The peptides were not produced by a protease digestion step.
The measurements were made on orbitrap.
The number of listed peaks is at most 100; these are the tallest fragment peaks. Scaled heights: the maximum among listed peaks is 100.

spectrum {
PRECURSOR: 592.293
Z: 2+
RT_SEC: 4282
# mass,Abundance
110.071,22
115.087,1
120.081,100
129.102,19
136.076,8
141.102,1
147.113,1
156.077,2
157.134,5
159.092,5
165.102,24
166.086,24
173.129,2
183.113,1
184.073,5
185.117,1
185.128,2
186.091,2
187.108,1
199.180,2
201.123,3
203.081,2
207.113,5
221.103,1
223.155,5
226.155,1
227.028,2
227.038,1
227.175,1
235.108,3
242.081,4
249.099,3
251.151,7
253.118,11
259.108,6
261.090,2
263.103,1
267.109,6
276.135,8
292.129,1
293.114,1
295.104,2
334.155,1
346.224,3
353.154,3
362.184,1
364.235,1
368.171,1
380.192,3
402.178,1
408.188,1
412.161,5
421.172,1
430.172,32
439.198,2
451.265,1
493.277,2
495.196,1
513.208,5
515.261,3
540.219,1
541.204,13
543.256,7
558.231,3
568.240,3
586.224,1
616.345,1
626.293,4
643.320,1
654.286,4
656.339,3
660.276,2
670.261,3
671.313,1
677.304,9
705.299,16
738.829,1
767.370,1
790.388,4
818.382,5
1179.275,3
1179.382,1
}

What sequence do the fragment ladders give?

The neutral mass of the precursor (m/z 592.293, 2+) is 1182.571 Da.

In the y series, reading runs from the C-terminus and begins at water plus a proton (19.018):
y1 166.086: +147.068 = F
y2 253.118: +87.032 = S
y 616.345: +363.227 = a gap, left open
The gap from the last y ion to the whole peptide (MH+) is 567.23, which corresponds to a gap, left open

b ladder as read from the N-terminus, with a proton (1.007) as the base:
b2 276.135: +275.128 = a gap (could be F + Q, or K + M(+15.99), in either order)
b3 439.198: +163.063 = Y
b4 568.240: +129.042 = E
b5 705.299: +137.059 = H
b6 818.382: +113.083 = L/I
End of the b ladder to MH+ - H2O: 347.19 = a gap, left open

b 818.382 plus y 253.118 differs from the neutral mass plus two protons by 113.09 = L/I

Partial sequence: [gap 275.128]YEHLLSF. L stands for leucine or isoleucine, which have the same mass.

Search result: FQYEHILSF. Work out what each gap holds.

FQ weighs 275.127, for the gap of 275.128.
Whole peptide: calculated 1182.571 Da, measured 1182.571.

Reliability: 0.99
Matched peaks: 166.09 is y1 | 253.12 is y2 | 616.35 is y5 | 276.14 is b2 | 439.20 is b3 | 568.24 is b4 | 705.30 is b5 | 353.15 is b5 2+ | 818.38 is b6 | 235.11 is y2-H2O | 259.11 is b2-NH3 | 677.30 is a5 | 790.39 is a6 | 173.13 is internal LS-CO | 183.11 is internal LS-H2O | 199.18 is internal IL-CO | 201.12 is internal LS | 223.16 is internal HI-CO | 227.18 is internal IL | 249.10 is internal EH-H2O | 251.15 is internal HI | 267.11 is internal EH | 292.13 is internal QY | 293.11 is internal YE | 362.18 is internal EHI-H2O | 364.24 is internal HIL | 380.19 is internal EHI | 412.16 is internal YEH-H2O | 421.17 is internal QYE | 430.17 is internal YEH | 451.27 is internal HILS | 493.28 is internal EHIL | 543.26 is internal YEHI | 558.23 is internal QYEH | 110.07 is H immonium | 120.08 is F immonium | 136.08 is Y immonium